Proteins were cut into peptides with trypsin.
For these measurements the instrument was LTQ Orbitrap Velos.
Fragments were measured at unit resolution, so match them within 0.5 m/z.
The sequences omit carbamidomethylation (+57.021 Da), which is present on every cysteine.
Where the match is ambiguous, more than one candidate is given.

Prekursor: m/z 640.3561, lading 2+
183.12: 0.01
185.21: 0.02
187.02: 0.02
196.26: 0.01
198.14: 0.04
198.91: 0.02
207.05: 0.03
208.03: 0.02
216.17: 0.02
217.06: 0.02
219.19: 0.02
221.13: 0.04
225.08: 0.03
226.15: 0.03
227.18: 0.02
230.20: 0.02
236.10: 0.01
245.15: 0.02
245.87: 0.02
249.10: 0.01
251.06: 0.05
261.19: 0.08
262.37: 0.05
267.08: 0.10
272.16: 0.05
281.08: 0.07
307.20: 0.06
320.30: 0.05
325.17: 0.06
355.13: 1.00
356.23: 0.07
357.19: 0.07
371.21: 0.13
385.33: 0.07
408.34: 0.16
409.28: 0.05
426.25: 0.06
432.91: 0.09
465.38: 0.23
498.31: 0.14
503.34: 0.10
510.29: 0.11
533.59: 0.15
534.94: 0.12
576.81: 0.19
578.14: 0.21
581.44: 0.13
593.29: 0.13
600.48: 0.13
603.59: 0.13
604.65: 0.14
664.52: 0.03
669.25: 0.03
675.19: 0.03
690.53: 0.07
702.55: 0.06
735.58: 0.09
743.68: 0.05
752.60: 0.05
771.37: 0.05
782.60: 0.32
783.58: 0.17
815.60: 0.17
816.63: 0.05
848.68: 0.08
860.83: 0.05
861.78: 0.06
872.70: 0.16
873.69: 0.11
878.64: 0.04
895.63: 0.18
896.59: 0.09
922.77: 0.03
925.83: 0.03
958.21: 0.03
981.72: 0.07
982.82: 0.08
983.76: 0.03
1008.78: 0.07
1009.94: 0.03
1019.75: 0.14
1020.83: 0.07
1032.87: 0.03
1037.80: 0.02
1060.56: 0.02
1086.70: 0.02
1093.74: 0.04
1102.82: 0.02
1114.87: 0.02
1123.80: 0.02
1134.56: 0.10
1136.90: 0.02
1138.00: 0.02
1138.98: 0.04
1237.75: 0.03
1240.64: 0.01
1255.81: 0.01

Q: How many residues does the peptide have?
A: 12 residues.

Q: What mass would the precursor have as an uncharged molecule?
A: Computed: 1278.698 Da. Method: (m/z − 1.00728) × 2.

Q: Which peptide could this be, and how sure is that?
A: AAEILFGLGFNK
Confidence in the match: 99%

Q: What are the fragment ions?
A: y2 = 261.19, b3 = 272.16, b4 = 385.33, y3 = 408.34, y3 isotope = 409.28, y4 = 465.38, b5 = 498.31, b7 = 702.55, y7 = 782.60, y7 isotope = 783.58, b8 = 815.60, b8 isotope = 816.63, b9 = 872.70, b9 isotope = 873.69, y8-NH3 = 878.64, y8 = 895.63, y8 isotope = 896.59, y9 = 1008.78, y9 isotope = 1009.94, b10 = 1019.75, b10 isotope = 1020.83

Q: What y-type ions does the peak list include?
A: y2, y3, y4, y7, y8 and y9.

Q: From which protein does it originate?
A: Uncharacterized protein (POPTR_009G007800v4, A0ACC0SFP6, Populus trichocarpa), residues 196 to 207; it is shared, with other genes numbering 2.

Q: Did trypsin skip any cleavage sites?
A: No site was missed.

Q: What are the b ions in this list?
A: b3, b4, b5, b7, b8, b9 and b10.